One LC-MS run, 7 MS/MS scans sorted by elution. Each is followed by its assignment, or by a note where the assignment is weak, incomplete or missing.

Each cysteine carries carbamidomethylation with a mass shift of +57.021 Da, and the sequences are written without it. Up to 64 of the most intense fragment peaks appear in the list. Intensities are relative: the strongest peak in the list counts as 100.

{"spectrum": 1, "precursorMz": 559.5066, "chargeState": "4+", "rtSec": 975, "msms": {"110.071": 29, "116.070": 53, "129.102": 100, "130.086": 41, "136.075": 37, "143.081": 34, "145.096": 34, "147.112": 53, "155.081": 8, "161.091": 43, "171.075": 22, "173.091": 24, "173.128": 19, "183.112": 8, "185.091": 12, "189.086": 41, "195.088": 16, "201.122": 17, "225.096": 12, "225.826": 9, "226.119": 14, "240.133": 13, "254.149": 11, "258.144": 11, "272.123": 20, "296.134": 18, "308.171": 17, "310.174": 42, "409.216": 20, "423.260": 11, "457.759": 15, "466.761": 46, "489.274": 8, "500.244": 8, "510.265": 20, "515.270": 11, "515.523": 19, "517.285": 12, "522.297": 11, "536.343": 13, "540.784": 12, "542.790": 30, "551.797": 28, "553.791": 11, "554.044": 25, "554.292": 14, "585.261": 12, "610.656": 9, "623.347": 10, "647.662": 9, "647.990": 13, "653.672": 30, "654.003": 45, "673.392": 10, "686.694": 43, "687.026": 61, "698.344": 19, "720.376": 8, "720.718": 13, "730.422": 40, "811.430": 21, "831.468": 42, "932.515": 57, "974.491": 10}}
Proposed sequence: unassigned

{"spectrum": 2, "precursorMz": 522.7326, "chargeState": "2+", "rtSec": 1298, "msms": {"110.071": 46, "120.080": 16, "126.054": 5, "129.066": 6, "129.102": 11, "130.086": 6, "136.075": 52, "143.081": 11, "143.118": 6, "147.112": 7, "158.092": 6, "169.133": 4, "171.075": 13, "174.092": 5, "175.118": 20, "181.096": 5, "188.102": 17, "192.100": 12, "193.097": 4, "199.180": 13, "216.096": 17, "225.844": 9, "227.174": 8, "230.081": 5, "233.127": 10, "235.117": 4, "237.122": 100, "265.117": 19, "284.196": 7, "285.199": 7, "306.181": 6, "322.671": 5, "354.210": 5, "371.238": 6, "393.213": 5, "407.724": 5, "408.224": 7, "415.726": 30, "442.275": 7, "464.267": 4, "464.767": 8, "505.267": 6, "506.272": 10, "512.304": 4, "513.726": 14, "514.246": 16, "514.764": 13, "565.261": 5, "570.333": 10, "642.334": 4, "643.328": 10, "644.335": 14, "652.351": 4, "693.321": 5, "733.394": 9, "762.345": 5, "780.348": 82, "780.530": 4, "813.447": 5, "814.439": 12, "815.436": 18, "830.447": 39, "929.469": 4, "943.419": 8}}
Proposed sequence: unassigned

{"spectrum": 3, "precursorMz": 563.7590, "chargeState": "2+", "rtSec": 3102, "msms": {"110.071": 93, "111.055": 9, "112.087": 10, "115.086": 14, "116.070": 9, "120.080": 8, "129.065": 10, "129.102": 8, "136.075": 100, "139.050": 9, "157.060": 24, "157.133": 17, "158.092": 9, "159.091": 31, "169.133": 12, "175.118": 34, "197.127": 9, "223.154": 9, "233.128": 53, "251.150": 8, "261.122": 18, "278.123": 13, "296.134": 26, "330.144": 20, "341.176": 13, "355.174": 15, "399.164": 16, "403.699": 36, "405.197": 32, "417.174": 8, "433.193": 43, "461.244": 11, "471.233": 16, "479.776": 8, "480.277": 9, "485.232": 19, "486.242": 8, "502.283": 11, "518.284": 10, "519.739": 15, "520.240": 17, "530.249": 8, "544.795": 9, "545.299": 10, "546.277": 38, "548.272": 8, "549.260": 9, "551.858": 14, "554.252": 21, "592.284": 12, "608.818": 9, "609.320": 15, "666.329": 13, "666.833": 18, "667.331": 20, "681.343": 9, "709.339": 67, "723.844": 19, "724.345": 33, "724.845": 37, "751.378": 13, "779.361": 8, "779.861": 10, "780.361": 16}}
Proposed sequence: no reliable match

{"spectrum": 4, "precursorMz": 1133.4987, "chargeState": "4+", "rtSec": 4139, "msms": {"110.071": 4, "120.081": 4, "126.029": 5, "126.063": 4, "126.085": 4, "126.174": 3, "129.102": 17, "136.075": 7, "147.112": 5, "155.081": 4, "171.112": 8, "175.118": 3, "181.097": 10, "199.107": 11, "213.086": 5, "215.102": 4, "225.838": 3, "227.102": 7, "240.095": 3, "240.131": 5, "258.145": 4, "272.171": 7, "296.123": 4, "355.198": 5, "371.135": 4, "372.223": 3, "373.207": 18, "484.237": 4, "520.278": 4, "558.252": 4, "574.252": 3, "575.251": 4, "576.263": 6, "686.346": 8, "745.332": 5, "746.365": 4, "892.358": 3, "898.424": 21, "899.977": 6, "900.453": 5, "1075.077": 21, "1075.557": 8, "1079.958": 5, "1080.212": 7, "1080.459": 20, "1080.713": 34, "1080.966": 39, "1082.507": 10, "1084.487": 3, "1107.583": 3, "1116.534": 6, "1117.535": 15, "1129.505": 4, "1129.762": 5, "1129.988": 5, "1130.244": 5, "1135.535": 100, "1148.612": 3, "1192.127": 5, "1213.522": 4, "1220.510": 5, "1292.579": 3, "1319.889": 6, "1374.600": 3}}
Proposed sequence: no confident match

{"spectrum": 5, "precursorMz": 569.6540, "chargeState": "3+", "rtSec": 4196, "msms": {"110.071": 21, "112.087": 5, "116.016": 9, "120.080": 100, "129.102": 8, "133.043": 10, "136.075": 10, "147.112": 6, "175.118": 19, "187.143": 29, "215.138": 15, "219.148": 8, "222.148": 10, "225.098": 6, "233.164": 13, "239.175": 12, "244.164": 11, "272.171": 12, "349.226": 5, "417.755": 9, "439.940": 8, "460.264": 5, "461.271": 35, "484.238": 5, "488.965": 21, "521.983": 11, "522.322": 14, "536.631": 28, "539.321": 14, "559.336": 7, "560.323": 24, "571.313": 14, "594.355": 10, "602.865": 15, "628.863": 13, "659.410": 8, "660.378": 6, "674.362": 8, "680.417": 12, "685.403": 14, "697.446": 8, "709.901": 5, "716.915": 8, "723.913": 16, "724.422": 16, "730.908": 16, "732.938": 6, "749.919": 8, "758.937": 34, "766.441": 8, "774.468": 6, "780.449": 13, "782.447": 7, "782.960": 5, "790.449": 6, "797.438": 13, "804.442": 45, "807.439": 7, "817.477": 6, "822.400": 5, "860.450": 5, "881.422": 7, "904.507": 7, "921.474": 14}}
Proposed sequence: no reliable match

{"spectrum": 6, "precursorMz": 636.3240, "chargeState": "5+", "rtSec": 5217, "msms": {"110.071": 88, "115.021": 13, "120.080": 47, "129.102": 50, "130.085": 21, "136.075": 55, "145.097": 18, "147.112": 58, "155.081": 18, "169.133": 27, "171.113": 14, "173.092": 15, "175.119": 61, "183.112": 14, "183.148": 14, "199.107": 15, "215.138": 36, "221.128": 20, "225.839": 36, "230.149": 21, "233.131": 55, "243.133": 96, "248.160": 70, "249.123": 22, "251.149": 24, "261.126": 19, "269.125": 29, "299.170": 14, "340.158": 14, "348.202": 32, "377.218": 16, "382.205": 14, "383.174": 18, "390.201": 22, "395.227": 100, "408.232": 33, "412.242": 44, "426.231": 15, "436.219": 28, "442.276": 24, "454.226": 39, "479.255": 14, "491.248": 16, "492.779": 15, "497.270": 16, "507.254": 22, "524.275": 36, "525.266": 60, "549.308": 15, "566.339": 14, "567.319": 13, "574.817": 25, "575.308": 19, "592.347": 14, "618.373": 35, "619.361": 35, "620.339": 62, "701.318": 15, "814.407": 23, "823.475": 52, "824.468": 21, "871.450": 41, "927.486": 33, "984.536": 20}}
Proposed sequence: M[+15.9949]IPTVAANIHPSGSGPTPPGMPPMPGNILGPR
Chance of being right: 55%
Other contenders: none of these (45%)
Annotated peaks: 110.071 (immonium H), 175.119 (y1), 233.131 (a2), 261.126 (b2), 269.125 (internal-PGN), 299.170 (internal-ANI), 348.202 (internal-IHP), 382.205 (internal-PGNI), 383.174 (internal-PPGM), 395.227 (b4-CH4SO), 412.242 (y8^2), 442.276 (y4), 574.817 (y11^2), 814.407 (b8), 823.475 (y8), 927.486 (b9)

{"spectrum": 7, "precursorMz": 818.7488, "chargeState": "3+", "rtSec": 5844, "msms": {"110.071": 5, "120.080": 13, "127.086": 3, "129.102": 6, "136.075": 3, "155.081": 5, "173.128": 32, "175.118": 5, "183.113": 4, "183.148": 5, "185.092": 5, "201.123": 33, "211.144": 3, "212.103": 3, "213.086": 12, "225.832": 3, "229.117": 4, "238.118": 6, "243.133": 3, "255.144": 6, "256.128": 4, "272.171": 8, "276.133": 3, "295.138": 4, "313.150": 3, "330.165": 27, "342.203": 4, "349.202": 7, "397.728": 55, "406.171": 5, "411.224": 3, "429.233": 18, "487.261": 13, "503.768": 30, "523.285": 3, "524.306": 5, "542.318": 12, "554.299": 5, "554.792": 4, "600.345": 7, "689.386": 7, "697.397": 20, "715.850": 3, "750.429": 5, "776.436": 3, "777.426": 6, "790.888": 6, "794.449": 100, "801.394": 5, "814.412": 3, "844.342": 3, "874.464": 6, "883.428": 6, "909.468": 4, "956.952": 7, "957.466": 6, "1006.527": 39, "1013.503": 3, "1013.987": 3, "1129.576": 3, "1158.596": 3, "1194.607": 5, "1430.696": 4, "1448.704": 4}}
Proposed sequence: no reliable match

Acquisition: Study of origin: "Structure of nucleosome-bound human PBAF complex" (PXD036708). The specimen is from Homo sapiens. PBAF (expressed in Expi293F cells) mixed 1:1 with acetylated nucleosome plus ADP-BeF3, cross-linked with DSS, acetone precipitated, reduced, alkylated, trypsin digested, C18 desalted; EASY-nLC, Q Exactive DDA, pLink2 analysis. Experimental condition: strain: Expi293F; material: purified recombinant PBAF complex bound to acetylated nucleosome; treatment: DSS cross-linking with ADP-BeF3. Enzymatic digestion was performed using trypsin. The mass spectrometer used was Q Exactive, with HCD as the fragmentation method.